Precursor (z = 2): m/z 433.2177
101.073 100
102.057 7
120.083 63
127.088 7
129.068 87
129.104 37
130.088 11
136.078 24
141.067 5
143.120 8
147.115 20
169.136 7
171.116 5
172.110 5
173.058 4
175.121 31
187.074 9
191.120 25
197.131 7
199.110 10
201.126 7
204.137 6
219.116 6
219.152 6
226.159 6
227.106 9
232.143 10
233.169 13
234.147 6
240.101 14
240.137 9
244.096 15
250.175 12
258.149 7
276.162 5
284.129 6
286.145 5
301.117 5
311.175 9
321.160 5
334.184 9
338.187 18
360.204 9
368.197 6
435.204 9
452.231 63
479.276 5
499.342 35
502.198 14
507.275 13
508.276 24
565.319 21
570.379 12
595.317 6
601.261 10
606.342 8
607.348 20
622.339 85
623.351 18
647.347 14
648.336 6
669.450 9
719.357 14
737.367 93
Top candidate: GADGLNYR
Confidence: 98%
PTMs: none | Calculated mass: 864.4090 Da | Error: +13.7 ppm | Matched intensity: 52% | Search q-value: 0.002 | Protein: Pyruvate:ferredoxin (Flavodoxin) oxidoreductase (nifJ, A0AAW8R9F2) | Protein's organism: Carnobacterium divergens | Stretches of unproven order: G1-A2
Fragment assignments:
101.073,a2
129.068,b2
136.078,imm(Y)
143.120,int. GL-CO
171.116,int. GL
173.058,int. DG
175.121,y1
187.074,int. AD
244.096,b3
286.145,int. DGL
301.117,b4
321.160,y2-NH3
338.187,y2
435.204,y3-NH3
452.231,y3
565.319,y4
622.339,y5
719.357,y6-H2O
737.367,y6

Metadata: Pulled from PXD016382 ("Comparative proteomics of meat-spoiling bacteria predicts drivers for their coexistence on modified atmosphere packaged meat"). Sample details: material: bacterial cells; medium: meat simulation medium; time: exponential growth phase. The peptides come from proteins digested with trypsin. The peptide ions were fragmented by HCD; the mass spectrometer was Q Exactive HF-X.